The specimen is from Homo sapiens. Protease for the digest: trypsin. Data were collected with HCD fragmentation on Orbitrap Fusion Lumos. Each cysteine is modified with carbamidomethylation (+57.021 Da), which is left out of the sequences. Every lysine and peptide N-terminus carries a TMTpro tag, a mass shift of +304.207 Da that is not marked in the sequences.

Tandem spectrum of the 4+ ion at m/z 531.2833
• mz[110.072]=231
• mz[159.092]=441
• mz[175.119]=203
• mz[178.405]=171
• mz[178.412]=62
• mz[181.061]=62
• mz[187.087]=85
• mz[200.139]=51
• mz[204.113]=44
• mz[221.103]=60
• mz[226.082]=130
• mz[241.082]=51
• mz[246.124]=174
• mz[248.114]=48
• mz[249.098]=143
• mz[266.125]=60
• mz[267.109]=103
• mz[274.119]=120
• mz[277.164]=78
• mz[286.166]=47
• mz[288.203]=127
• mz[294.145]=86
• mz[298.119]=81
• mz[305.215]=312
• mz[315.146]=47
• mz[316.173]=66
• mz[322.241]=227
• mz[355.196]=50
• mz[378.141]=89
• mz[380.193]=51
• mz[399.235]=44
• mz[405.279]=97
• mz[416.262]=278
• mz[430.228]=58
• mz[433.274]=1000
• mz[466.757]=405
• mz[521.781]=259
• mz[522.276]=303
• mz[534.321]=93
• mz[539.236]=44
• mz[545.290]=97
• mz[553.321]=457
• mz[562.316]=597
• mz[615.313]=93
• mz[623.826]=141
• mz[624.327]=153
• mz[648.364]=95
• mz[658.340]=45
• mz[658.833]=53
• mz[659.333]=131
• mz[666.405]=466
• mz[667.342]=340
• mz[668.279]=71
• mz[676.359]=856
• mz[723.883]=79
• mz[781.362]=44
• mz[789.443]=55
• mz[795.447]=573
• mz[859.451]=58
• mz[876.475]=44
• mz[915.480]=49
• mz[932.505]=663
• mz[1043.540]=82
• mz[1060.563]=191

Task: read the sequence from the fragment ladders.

Precursor record: m/z 531.2833 | charge 4+ | neutral mass 2121.104 Da.

The y ladder begins at 19.018 (water plus a proton) and is read from the C-terminus:
y1 175.119: +156.101 = R
y2 288.203: +113.084 = L/I
y3 416.262: +128.059 = Q
y4 553.321: +137.059 = H
y5 666.405: +113.084 = L/I
y6 795.447: +129.042 = E
y7 932.505: +137.058 = H
y8 1060.563: +128.058 = Q
From the last y ion up to MH+: 1061.55 = an open gap

Here is the b series, read from the N-terminus and starting from a proton (1.007):
b1 433.274: +432.267 = Q with the terminal +304.21
b2 562.316: +129.042 = E
b3 676.359: +114.043 = N
b4 789.443: +113.084 = L/I
b5 876.475: +87.032 = S

Between the cleavages of b 876.475 and y 1060.563, by the precursor mass: 186.08 = W

Peptide match QENLSWQHELHQLR; calc. mass 2121.104 Da. The masses do not tell L from I, so that choice is not read from the ladders.

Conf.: firm
Labelled peaks: 433.274 -> b1; 676.359 -> b3; 932.505 -> y7; 562.316 -> b2; 795.447 -> y6; 666.405 -> y5; 553.321 -> y4; 159.092 -> imm(W); 466.757 -> y7^2; 667.342 -> y10^2; 305.215 -> intact tag; 522.276 -> y8-NH3^2; 416.262 -> y3; 521.781 -> y8-H2O^2; 110.072 -> imm(H); 175.119 -> y1; 1060.563 -> y8; 246.124 -> int SW-CO; 624.327 -> y9^2+i; 249.098 -> int HE-H2O; 623.826 -> y9^2; 659.333 -> b3-NH3; 288.203 -> y2; 274.119 -> int SW; 267.109 -> int HE; 405.279 -> a1; 545.290 -> b2-NH3; 648.364 -> a3; 615.313 -> y9-NH3^2; 534.321 -> a2; 1043.540 -> y8-NH3; 723.883 -> y11^2; 277.164 -> y4^2; 266.125 -> int QH; 859.451 -> b5-NH3; 789.443 -> b4; 658.833 -> y10-NH3^2; 380.193 -> int HEL; 915.480 -> y7-NH3; 315.146 -> int WQ; 399.235 -> y3-NH3; 539.236 -> int SWQH; 876.475 -> b5